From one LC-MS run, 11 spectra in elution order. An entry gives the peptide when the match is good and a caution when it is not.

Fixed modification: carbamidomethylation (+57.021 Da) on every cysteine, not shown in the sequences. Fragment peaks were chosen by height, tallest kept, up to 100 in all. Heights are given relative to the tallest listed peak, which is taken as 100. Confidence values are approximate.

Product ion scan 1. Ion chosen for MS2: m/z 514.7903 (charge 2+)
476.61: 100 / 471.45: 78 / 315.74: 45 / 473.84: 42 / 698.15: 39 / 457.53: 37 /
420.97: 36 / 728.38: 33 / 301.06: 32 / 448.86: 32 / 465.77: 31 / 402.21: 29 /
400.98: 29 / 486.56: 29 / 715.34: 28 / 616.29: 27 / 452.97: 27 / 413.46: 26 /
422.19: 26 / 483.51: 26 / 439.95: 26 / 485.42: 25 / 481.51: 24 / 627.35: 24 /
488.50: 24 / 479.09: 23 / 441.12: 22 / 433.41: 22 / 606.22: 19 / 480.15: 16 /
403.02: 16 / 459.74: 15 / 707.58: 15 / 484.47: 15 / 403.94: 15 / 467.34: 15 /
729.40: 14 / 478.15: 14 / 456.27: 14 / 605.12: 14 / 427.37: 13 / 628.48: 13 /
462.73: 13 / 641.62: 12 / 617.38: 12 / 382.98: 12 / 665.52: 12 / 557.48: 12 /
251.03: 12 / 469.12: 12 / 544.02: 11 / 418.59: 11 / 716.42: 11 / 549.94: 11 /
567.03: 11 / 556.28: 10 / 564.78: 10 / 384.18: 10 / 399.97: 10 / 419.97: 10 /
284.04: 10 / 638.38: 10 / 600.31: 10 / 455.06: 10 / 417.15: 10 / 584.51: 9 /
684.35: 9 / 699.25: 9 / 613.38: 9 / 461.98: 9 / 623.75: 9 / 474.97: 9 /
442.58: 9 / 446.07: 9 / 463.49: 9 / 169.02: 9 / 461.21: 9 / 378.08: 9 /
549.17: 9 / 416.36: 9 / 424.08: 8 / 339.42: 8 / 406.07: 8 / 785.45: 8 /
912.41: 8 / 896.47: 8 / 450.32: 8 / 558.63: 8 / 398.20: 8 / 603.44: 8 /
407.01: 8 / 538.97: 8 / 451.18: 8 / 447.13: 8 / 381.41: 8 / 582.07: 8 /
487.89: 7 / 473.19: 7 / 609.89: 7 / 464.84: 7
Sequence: DKKLAATPAN
Reliability: 0.99
Formula: C44H77N13O15; Explained intensity: 17%; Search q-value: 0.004
Peak labels: y(9)++ = 457.53; b(7)+ = 728.38; y(3)+ = 301.06; b(9)++ = 448.86; y(4)+ = 402.21; b(4)+ = 485.42; b(6)+ = 627.35; b(4)-H2O+ = 467.34; b(7)+ isotope = 729.40; b(6)+ isotope = 628.48; b(5)+ = 556.28; y(8)+ = 785.45; b(9)+ = 896.47; y(5)+ = 473.19

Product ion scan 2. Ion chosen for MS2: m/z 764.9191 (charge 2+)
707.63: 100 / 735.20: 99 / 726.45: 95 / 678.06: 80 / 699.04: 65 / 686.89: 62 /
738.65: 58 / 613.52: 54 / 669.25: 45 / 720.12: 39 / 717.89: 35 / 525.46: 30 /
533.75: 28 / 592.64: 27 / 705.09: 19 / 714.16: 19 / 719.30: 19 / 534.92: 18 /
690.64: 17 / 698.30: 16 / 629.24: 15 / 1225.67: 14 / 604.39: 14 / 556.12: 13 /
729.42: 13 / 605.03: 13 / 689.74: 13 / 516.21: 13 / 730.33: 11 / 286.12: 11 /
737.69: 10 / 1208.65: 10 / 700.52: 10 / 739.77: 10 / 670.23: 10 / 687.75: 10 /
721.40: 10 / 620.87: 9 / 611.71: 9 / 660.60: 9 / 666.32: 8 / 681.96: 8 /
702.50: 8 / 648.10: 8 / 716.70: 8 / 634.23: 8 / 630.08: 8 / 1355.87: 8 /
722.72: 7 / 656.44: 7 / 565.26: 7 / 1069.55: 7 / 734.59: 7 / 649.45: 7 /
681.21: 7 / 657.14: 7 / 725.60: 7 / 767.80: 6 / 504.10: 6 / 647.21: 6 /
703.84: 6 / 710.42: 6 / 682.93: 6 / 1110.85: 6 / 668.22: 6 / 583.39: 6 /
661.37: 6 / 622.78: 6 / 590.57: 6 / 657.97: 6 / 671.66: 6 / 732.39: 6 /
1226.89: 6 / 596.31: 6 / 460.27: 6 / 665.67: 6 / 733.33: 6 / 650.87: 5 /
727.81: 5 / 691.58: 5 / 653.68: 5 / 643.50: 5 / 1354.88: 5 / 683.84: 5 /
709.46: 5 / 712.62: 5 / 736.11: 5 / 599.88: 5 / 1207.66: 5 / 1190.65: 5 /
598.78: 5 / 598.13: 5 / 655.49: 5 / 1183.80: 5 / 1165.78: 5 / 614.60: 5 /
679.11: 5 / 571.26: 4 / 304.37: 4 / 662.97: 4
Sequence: DQAISRRLERER
Reliability: 0.80
Peak labels: y(11)++ = 707.63; b(11)++ = 678.06; b(10)++ = 613.52; b(10)+ = 1225.67; y(2)-H2O+ = 286.12; b(10)-NH3+ = 1208.65; y(5)+ = 702.50; b(9)+ = 1069.55; y(3)+ = 460.27; b(11)+ = 1354.88; b(10)-H2O+ = 1207.66; y(4)-H2O+ = 571.26

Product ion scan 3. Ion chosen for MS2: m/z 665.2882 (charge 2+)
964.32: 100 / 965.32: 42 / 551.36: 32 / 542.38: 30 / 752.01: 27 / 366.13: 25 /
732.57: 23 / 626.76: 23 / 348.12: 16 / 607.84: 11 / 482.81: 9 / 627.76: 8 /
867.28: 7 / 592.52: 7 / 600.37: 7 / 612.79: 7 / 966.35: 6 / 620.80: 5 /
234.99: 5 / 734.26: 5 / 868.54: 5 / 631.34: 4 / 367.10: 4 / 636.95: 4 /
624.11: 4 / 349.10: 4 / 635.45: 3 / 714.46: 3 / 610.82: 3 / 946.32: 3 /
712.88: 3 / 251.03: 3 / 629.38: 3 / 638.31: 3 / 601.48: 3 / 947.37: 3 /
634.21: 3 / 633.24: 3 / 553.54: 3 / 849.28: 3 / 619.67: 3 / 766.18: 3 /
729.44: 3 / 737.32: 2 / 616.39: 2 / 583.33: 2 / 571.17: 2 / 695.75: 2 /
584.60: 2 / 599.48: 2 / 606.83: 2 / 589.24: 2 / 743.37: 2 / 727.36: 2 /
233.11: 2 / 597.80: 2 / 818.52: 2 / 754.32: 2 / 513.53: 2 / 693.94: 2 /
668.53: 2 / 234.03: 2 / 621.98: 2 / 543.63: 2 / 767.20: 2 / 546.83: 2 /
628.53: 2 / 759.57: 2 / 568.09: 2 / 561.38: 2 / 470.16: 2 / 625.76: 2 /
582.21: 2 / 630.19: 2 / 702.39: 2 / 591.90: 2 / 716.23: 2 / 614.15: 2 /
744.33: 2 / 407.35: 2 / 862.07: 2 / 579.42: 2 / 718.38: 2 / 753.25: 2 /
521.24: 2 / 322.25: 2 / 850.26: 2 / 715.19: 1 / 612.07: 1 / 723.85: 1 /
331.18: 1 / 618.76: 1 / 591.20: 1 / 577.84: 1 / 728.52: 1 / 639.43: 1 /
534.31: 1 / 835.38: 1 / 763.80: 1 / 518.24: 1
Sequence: DLHPTDRMGCAG
Reliability: 0.99
Formula: C52H84N18O19S2; Explained intensity: 51%; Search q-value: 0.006
Peak labels: y(9)+ = 964.32; y(9)+ isotope = 965.32; y(10)++ = 551.36; y(10)-H2O++ = 542.38; b(3)+ = 366.13; b(3)-H2O+ = 348.12; y(11)++ = 607.84; y(9)++ = 482.81; y(8)+ = 867.28; b(3)+ isotope = 367.10; y(9)-H2O+ = 946.32; y(6)-NH3+ = 634.21; y(8)-H2O+ = 849.28; y(7)+ = 766.18; y(8)-H2O+ isotope = 850.26

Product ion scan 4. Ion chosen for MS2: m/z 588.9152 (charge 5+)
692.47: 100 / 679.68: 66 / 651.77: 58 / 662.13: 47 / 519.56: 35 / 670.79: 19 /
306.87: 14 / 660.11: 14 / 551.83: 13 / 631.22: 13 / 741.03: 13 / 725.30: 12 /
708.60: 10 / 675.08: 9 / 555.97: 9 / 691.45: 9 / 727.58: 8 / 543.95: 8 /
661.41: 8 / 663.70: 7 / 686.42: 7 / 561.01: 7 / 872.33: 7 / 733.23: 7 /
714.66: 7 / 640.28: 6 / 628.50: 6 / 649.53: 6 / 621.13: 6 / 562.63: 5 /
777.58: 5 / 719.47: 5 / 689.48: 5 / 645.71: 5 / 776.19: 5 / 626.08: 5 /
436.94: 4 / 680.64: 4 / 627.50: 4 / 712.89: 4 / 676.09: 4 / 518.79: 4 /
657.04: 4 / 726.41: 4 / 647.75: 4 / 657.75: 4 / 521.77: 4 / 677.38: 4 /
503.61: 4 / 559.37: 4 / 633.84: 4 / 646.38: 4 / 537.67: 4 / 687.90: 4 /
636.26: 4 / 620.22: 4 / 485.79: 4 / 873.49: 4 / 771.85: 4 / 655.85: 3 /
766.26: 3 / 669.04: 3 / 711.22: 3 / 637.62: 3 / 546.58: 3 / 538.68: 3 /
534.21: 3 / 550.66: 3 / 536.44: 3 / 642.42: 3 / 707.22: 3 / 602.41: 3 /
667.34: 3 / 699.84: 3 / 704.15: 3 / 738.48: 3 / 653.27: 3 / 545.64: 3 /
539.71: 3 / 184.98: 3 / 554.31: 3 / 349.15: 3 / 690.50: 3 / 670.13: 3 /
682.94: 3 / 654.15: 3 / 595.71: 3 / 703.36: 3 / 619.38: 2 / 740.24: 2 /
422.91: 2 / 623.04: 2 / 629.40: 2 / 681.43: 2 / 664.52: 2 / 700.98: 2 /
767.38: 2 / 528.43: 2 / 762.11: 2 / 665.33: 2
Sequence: unknown

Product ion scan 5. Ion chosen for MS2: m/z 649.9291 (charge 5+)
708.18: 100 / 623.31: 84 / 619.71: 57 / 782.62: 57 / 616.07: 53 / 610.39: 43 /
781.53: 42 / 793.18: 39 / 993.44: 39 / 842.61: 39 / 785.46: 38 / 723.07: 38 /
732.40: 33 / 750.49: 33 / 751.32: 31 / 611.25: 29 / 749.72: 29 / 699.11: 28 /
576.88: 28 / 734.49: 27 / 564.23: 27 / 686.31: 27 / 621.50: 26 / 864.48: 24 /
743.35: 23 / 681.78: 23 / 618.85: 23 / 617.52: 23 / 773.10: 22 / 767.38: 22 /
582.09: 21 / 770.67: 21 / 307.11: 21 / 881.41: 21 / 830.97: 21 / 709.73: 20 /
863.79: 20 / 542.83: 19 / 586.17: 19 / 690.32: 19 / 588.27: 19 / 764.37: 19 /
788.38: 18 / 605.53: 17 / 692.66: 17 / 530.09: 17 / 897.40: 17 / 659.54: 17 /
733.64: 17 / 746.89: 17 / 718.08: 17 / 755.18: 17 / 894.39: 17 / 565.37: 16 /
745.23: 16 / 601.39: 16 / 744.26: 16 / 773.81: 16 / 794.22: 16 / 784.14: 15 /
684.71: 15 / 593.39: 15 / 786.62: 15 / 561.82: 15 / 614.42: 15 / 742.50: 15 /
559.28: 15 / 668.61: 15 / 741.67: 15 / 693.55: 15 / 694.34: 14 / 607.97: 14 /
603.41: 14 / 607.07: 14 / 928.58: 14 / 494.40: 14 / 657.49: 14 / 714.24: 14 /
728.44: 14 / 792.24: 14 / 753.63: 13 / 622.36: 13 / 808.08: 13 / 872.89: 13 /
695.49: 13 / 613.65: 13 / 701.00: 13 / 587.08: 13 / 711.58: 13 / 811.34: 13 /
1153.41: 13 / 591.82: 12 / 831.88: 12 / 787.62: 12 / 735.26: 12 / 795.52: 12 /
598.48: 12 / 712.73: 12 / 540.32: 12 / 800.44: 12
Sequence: unidentified

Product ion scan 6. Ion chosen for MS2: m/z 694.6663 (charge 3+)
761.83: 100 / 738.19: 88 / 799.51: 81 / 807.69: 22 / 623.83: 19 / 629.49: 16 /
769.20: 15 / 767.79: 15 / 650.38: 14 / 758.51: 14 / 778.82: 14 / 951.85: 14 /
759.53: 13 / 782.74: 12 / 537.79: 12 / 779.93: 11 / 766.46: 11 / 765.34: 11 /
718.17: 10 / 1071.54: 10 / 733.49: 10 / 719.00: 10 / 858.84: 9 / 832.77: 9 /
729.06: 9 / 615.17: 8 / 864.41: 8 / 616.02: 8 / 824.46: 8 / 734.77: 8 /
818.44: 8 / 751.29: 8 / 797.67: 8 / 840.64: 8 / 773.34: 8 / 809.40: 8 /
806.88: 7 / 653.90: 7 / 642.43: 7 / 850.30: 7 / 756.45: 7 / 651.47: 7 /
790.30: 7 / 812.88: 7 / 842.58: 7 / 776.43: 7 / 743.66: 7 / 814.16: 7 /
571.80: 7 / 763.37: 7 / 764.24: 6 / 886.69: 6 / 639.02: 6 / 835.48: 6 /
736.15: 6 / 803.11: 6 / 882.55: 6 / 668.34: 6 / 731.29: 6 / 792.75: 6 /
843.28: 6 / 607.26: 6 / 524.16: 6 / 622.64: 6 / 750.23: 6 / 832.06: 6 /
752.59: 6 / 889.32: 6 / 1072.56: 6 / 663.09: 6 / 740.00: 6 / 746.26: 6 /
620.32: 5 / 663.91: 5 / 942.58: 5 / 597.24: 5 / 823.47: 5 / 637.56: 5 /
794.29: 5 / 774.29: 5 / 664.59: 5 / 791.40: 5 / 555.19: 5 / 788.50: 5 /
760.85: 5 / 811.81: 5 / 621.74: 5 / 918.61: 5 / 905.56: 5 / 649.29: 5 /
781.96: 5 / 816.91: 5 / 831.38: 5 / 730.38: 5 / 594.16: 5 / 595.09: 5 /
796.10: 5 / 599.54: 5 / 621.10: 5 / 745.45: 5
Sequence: no reliable match

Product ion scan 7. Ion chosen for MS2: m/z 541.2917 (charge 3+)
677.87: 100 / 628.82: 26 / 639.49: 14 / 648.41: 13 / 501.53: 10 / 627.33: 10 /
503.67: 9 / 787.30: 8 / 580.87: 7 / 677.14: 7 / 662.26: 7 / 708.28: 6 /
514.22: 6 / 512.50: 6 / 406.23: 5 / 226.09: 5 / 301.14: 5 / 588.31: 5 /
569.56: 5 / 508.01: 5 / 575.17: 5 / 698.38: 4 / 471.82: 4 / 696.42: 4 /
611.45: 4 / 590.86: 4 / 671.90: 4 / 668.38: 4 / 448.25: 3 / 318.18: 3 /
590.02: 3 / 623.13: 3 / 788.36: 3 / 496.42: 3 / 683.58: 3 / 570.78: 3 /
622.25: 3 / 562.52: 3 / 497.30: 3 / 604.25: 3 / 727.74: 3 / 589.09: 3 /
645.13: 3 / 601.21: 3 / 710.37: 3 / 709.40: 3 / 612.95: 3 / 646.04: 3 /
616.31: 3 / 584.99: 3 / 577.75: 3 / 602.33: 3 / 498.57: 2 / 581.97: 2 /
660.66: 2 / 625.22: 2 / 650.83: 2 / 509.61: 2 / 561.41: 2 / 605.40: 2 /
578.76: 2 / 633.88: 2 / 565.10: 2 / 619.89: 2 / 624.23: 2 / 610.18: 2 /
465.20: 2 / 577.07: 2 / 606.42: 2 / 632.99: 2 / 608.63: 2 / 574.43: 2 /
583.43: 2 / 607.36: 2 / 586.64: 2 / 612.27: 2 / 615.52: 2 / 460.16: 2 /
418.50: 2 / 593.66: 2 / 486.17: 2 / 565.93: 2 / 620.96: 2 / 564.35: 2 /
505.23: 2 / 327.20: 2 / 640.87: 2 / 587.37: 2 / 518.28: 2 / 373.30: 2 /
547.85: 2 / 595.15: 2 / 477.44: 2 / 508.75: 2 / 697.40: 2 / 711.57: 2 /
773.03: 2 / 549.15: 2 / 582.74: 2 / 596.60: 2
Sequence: no confident match

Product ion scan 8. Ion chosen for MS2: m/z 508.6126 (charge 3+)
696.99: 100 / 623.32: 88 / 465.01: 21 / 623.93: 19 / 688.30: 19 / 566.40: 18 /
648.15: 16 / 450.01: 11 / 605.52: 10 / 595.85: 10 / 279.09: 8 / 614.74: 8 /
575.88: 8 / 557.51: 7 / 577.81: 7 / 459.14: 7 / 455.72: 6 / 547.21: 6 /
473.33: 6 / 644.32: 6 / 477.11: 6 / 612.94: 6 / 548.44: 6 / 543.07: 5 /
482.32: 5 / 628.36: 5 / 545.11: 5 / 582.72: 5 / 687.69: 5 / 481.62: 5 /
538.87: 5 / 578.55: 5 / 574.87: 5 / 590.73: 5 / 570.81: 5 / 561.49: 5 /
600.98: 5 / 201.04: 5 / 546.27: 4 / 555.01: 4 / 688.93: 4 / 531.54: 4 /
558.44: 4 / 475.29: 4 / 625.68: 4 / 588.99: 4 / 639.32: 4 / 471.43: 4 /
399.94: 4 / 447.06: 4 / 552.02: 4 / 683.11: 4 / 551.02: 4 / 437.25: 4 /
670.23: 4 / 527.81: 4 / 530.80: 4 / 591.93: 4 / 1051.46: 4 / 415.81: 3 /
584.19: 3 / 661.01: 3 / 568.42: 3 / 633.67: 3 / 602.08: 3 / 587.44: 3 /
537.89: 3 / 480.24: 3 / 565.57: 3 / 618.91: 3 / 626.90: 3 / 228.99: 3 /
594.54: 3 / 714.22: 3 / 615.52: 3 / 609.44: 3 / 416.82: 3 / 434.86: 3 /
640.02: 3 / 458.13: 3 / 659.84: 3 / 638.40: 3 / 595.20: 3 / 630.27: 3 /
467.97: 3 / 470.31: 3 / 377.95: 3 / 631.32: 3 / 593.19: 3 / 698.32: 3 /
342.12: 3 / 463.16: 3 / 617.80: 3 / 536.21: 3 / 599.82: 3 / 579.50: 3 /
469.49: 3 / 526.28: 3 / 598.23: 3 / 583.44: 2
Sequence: DIIKLHGGEPANFL
Reliability: 0.95
Formula: C70H110N18O20; Explained intensity: 36%; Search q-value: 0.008
Peak labels: b(13)++ = 696.99; b(12)++ = 623.32; b(13)-H2O++ or b(13)-NH3++ = 688.30; b(11)++ or b(5)-NH3+ = 566.40; y(12)++ = 648.15; b(4)+ = 470.31; b(3)+ = 342.12

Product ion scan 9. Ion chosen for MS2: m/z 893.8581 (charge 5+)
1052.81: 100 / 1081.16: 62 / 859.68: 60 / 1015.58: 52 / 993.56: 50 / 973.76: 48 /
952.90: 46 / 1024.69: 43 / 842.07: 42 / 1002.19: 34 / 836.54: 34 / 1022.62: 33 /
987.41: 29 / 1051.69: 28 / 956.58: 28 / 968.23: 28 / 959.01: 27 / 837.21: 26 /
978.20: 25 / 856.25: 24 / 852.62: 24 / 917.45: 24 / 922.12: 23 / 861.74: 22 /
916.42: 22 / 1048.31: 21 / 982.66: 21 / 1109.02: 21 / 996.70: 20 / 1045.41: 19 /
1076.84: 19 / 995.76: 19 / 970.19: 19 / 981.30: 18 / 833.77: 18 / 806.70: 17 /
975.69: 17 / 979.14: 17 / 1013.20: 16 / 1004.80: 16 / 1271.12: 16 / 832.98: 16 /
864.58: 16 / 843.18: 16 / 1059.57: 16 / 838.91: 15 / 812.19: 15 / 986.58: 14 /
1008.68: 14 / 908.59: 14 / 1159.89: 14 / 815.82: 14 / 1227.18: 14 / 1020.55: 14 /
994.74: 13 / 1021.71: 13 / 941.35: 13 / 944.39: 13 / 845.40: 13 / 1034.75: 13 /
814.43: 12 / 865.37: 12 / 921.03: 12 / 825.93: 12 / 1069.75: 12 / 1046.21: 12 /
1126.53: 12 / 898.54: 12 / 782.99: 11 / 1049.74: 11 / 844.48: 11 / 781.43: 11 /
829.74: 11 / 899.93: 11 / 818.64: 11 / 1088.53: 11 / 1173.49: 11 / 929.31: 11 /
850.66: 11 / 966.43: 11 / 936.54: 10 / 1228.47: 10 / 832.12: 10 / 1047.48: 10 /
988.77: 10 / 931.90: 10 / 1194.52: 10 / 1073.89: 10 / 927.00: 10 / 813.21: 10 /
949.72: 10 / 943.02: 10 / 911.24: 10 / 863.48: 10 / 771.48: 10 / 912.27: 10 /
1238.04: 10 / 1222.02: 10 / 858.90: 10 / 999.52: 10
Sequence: DFFSFCGKVSNISTEKSGETQTAKIQFERPSATKTALLLQ
Reliability: 0.65
Peak labels: b(9)+ = 1088.53

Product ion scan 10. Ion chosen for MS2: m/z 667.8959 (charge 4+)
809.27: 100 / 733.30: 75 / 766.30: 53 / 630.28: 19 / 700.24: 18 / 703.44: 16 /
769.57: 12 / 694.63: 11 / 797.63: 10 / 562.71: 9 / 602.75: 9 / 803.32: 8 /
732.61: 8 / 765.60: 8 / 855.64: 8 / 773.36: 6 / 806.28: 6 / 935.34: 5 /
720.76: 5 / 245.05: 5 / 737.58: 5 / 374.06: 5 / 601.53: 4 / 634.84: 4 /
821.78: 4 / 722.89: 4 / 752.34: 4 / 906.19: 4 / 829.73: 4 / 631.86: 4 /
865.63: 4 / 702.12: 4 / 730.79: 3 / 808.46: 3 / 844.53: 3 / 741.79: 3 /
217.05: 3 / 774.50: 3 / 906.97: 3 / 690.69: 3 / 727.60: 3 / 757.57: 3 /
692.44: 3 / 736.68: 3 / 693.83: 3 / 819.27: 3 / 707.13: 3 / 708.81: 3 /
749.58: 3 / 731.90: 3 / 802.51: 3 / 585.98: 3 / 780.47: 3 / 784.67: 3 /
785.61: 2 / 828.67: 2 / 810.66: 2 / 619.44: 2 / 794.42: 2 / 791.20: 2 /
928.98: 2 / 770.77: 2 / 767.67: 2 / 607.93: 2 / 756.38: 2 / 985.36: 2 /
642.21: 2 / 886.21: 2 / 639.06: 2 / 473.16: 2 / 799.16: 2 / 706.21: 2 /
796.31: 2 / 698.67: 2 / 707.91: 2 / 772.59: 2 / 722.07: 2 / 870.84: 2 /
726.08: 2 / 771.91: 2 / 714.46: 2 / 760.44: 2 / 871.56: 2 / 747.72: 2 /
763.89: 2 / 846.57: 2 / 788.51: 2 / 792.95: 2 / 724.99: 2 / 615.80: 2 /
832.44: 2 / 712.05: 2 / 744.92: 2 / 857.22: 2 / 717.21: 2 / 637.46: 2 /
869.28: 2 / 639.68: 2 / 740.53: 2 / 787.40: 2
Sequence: DEEVVQLTLAKKIPLYALERVLK
Reliability: 0.90
Formula: C123H210N30O35; Explained intensity: 44%; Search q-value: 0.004
Peak labels: y(21)+++ = 809.27; y(19)+++ = 733.30; y(20)+++ = 766.30; b(6)+ = 700.24; b(2)+ = 245.05; b(3)+ = 374.06; a(2)+ = 217.05; y(6)+ = 757.57; b(4)+ = 473.16

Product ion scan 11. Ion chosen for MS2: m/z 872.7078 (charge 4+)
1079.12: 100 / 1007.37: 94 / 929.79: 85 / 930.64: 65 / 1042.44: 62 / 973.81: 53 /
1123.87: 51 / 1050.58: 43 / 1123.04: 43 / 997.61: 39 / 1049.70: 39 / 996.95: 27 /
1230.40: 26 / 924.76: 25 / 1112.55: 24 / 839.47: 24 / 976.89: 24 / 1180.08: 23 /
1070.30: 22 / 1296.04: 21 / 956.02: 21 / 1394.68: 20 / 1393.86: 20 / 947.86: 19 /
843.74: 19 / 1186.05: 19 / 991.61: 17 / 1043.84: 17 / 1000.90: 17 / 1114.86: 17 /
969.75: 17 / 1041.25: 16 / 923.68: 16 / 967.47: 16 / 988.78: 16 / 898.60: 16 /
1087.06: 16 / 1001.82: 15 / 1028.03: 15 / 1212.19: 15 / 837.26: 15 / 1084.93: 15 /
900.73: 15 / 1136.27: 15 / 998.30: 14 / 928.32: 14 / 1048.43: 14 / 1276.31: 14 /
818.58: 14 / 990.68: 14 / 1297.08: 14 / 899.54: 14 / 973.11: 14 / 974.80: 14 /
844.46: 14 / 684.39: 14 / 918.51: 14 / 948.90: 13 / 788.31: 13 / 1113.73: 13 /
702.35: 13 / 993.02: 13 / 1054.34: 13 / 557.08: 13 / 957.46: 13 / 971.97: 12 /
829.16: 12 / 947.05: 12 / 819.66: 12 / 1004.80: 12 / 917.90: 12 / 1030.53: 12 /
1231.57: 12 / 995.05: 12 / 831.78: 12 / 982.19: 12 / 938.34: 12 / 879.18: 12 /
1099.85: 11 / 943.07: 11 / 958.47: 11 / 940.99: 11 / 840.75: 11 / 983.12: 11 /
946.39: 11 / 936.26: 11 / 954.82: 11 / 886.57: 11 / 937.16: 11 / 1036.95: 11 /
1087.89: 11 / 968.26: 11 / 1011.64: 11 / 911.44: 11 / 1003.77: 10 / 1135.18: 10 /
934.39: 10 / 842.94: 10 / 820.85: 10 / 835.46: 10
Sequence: DLLKTMPVMTIYTASRTLQGAEVRKGFDAGFA
Reliability: 0.98
Formula: C155H251N41O46S2; Explained intensity: 16%; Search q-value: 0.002
Peak labels: y(26)+++ = 929.79; y(10)-NH3+ = 1050.58; y(21)++ = 1123.04; y(29)+++ = 1049.70; y(23)++ = 1230.40; y(26)++ or b(25)-H2O++ = 1393.86; b(8)+ = 898.60; y(7)+ or b(6)-H2O+ = 684.39; b(6)+ = 702.35; b(16)++ = 911.44

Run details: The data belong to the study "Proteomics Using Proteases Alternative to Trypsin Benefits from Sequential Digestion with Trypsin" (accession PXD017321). Source organism: Schizosaccharomyces pombe OY26. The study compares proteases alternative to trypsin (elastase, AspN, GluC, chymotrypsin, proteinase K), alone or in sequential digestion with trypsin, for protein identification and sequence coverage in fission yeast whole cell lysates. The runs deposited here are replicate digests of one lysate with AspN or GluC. Digestion: Asp-N. Fragment spectra were generated by CID and measured on LTQ Orbitrap Elite. Expect fragment mass errors of up to 0.5 m/z.